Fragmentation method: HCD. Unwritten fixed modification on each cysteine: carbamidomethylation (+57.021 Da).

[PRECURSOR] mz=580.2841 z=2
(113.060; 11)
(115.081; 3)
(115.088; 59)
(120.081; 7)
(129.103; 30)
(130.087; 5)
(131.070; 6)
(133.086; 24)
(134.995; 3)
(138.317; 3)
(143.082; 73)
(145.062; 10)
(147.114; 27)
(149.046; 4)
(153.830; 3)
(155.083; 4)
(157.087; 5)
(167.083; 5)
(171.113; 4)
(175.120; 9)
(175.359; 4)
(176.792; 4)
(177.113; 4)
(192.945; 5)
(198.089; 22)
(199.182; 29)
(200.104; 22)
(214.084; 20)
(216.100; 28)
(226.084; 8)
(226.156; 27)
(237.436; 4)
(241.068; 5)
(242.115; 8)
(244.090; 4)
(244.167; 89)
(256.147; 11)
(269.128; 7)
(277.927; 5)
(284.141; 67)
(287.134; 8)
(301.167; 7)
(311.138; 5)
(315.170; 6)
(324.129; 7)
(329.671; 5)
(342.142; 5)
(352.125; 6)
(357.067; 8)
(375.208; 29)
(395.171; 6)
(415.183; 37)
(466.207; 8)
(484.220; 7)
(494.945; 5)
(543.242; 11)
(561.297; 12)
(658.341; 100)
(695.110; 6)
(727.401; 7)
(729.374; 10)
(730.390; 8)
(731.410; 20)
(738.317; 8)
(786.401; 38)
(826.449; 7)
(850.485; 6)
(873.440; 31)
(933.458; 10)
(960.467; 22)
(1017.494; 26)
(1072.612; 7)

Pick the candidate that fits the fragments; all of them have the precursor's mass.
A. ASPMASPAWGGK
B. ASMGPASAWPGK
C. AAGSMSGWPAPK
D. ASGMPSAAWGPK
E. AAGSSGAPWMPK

E (AAGSSGAPWMPK). The b and y ion matches total 1 for A, 1 for B, 8 for C, 4 for D and 12 for E.

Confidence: 0.99
Fragment annotation: 658.341 is y5, 244.167 is y2, 143.082 is b2, 284.141 is int. PW, 115.088 is a2, 786.401 is y7, 415.183 is int. PWM, 873.440 is y8, 129.103 is y1-H2O, 375.208 is y3, 216.100 is int. AGS, 226.156 is y2-H2O, 147.114 is y1, 1017.494 is y10, 198.089 is int. AGS-H2O, 200.104 is b3, 960.467 is y9, 256.147 is int. PW-CO, 729.374 is y6, 145.062 is int. GS, 287.134 is b4, 269.128 is b4-H2O, 484.220 is b7-H2O, 130.087 is y1-NH3